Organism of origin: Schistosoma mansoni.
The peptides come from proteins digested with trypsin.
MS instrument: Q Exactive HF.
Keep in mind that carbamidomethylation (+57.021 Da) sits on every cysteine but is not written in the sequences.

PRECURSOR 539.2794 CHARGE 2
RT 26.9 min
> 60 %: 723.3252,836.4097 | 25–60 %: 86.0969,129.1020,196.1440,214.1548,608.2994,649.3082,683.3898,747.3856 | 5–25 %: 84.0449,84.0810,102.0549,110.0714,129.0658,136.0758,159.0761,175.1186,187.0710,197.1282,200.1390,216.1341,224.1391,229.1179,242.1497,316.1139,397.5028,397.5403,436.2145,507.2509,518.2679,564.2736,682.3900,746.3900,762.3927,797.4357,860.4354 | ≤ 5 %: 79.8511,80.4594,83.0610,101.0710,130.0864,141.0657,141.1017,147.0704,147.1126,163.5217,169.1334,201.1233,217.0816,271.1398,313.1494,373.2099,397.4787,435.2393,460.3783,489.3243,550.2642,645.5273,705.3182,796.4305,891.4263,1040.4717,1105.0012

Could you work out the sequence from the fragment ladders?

Given a precursor m/z of 539.2794 and a charge of 2+, the neutral mass equals 1076.544 Da.

y series, read from the C-terminus, starting from water plus a proton (19.018):
y1 175.1186: +156.1008 = R
y 436.2145: +261.0959 = a gap that may be C(+57.02) + T, or F + N, or M(+15.99) + N (this step gives no order)
y 507.2509: +71.0364 = A
y 608.2994: +101.0485 = T
y 723.3252: +115.0258 = D
y 836.4097: +113.0845 = L/I
Going from the last y ion to the whole peptide (MH+): 241.14 = a gap that may be L/I + Q (this step gives no order)

Partial sequence: <gap 241.14>LDTA<gap 261.0959>R. Leu and Ile weigh the same, so both are written L.

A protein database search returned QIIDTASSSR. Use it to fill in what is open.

- QI: calculated 241.143, observed 241.14
- SSS: calculated 261.096, observed 261.0959
Peptide mass: 1076.546 Da (calculated).

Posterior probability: 0.99
Annotation:
Q-NH3 immonium	84.0449
L/I immonium	86.0969
a1	101.0710
AS-H2O internal	141.0657
AS internal	159.0761
y1	175.1186
ID-CO internal	201.1233
a2	214.1548
DT internal	217.0816
b2-H2O	224.1391
ID internal	229.1179
b2	242.1497
y4	436.2145
y5	507.2509
y6	608.2994
y7-H2O	705.3182
y7	723.3252
y8	836.4097
Looks chimeric with: GEEIMSGAQR (2+, m/z 539.25): b2 187.0710, b3 316.1139, y5 518.2679, y6 649.3082, y7 762.3927